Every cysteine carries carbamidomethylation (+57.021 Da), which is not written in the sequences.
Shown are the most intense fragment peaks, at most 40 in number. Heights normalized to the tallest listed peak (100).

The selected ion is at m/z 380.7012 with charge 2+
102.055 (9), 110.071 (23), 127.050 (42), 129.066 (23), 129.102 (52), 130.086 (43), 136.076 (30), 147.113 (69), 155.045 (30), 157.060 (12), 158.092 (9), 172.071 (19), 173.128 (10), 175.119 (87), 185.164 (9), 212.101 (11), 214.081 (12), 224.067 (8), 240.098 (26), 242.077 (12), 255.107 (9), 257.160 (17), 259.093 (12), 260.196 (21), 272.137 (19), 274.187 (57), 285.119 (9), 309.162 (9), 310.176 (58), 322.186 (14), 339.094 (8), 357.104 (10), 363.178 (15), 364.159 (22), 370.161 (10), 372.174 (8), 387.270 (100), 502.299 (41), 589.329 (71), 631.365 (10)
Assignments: {"y1": 175.119, "y2": 274.187, "y3": 387.270, "y4": 502.299, "y5": 589.329, "b2": 172.071, "y1-NH3": 158.092, "y2-NH3": 257.160, "b2-NH3": 155.045, "b3-NH3": 242.077, "b4-NH3": 357.104}
Candidates, best first: {"GNSDIVR": "moderate", "GNSDLVR": "very low"}
I/L variants: identical fragment masses.
Observed mass: 759.388 Da

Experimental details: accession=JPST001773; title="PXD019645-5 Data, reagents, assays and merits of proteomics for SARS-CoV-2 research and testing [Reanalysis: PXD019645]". Digestion: trypsin. Spectra from Orbitrap Fusion Lumos.